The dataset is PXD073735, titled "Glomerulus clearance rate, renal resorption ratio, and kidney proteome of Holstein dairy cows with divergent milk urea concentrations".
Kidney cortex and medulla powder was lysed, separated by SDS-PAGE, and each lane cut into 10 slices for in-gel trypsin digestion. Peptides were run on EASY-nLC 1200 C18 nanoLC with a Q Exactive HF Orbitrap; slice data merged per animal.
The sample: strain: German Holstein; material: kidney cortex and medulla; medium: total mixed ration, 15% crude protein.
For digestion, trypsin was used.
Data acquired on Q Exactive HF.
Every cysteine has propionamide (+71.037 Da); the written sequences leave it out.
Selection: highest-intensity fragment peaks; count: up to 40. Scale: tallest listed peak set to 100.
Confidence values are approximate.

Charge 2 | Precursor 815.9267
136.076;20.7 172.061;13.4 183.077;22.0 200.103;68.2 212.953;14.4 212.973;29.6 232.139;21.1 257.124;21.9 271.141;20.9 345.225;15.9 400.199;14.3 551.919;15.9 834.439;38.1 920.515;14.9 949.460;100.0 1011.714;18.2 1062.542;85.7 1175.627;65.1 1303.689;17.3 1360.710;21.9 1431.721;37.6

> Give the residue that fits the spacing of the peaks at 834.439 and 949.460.
That is a gap of 115.021, so it matches aspartate (D) (residue mass 115.027).

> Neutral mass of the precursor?
Result 1629.839 Da; calc: (m/z − 1.00728) × 2.

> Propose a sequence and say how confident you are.
AQAGQLLDSTEATLGR
Probability correct: 0.99

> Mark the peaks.
183.077	b2-NH3
200.103	b2
232.139	y2
257.124	internal QAG
271.141	b3
345.225	y3
834.439	y8
949.460	y9
1062.542	y10
1175.627	y11
1303.689	y12
1360.710	y13

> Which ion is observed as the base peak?
m/z 949.460 represents y9, namely the last 9 residues (DSTEATLGR), charge 1+.